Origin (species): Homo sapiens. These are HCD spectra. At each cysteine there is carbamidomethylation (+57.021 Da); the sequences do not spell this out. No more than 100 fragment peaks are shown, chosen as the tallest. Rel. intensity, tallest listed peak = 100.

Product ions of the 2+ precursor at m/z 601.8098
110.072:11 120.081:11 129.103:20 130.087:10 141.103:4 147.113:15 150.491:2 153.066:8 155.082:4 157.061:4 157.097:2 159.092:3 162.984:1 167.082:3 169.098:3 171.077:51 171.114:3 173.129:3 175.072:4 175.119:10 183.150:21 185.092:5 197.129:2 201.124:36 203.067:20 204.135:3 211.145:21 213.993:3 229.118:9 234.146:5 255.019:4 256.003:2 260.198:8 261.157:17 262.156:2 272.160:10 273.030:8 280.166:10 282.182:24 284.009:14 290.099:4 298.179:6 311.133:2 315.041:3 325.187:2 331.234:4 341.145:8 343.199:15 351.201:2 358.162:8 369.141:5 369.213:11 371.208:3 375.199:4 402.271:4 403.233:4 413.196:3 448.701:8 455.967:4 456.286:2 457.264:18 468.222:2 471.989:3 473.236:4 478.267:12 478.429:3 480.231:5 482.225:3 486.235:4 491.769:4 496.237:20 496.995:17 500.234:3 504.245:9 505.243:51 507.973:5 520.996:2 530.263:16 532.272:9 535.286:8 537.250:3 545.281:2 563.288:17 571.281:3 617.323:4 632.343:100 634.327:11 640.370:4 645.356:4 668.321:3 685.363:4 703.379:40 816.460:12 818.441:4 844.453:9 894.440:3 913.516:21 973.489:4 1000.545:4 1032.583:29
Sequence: SDSPLAPGPFSK (prob. 0.99)
Chemical formula: C54H83N13O18
Monoisotopic mass: 1201.5979 Da
Cleavages seen: 9 of 11
Source protein: Transcription factor Sp6 (SP6, Q3SY56)
Residues: 83-94
Protein's organism: Homo sapiens
Measured neutral mass: 1201.605 Da
Residues the ladder does not order: S1-D2, P9-F10
Peak identities: 147.113: y1 | 234.146: y2 | 478.267: y4 | 535.286: y5 | 632.343: y6 | 703.379: y7 | 816.460: y8 | 913.516: y9 | 457.264: y9^2+ | 1000.545: y10 | 203.067: b2 | 290.099: b3 | 500.234: b5 | 668.321: b7 | 129.103: y1-H2O | 130.087: y1-NH3 | 685.363: y7-H2O | 491.769: y10-H2O^2+ | 369.141: b4-H2O | 482.225: b5-H2O | 175.072: a2 | 280.166: internal-SPL-H2O | 282.182: internal-PLA | 298.179: internal-SPL | 369.213: internal-SPLA | 486.235: internal-PGPFS | 120.081: F immonium